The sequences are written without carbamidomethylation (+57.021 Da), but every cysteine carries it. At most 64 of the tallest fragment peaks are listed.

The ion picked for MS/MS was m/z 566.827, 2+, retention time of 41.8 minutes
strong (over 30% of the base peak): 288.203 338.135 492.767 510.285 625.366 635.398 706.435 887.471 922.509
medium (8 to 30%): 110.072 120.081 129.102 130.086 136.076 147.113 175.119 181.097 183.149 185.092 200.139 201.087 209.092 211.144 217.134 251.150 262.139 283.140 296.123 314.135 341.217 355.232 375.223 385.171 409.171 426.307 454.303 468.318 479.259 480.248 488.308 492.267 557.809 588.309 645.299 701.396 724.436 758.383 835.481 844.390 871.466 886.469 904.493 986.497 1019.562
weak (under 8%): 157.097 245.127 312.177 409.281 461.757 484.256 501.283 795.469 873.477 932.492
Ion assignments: y1 +R = 175.119 | y2 +H = 312.177 | y5 +PLL = 635.398 | y6 +A = 706.435 | y7 +E = 835.481 | y8 +S = 922.509 | y8^2 = 461.757 | y9 +P = 1019.562 | y9^2 = 510.285 | b2 +IP = 211.144 | y8-H2O = 904.493 | y9-H2O^2 = 501.283 | b5-H2O = 480.248 | a2 = 183.149 | PSE-H2O internal = 296.123 | PSE internal = 314.135 | PSEA internal = 385.171 | immonium H = 110.072
Possible peptides:
- IPSEAPLLHR (0.99)
Modified residues: none
Molecular formula: C51H85N15O14
Calculated monoisotopic mass: 1131.6400 Da
Explained intensity: 40%
Source protein: Large ribosomal subunit protein uL24m (MRPL24, Q96A35)
Organism: Homo sapiens
Neutral mass: 1131.639 Da
Order not shown by the fragments: P6-L8

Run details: Organism(s): Homo sapiens. Ion dissociation was performed by HCD.